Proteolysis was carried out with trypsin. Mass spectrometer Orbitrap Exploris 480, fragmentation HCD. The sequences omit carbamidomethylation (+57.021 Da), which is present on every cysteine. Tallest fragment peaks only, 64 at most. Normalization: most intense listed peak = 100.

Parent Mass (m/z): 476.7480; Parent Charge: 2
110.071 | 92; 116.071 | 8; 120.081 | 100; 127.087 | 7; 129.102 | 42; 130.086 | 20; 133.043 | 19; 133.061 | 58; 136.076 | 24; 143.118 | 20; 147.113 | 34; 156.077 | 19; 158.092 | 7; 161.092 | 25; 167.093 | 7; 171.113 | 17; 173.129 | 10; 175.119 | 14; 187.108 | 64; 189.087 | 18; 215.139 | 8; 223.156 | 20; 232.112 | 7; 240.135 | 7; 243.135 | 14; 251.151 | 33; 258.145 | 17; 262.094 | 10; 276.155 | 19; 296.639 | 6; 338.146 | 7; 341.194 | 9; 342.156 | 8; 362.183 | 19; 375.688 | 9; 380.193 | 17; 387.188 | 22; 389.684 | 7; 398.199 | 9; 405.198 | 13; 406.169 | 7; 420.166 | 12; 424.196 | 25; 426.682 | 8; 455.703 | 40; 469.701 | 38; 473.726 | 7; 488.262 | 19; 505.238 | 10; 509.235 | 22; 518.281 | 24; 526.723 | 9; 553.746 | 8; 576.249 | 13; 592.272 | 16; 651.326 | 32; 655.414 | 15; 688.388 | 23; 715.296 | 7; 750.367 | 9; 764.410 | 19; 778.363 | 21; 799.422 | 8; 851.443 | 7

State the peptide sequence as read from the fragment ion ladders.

Precursor m/z 476.7480, charge 2+, neutral mass 951.481 Da.

The y series goes from the C-terminus, and its starting value is water plus a proton (19.018):
y1 147.113: +128.095 = K
y3 341.194: +194.081 = maybe G + H; order not shown
y4 488.262: +147.068 = F
y5 651.326: +163.064 = Y
y6 764.410: +113.084 = L/I
y7 851.443: +87.033 = S
Delta mass, final y ion to intact peptide (MH+): 101.05 = T

Result: TSLYF<gap 194.081>K, incomplete where a mass is shown. Any L could be I.

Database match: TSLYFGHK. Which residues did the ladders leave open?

194.081 = GH (calculated 194.080)
Total: 951.481 Da calculated, 951.481 Da from the precursor.

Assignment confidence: 0.99
Peak labels: 110.071 [imm H], 120.081 [imm F], 129.102 [y1-H2O], 130.086 [y1-NH3], 136.076 [imm Y], 147.113 [y1], 161.092 [a2], 189.087 [b2], 341.194 [y3], 342.156 [int(FGH)], 488.262 [y4], 651.326 [y5], 764.410 [y6], 851.443 [y7]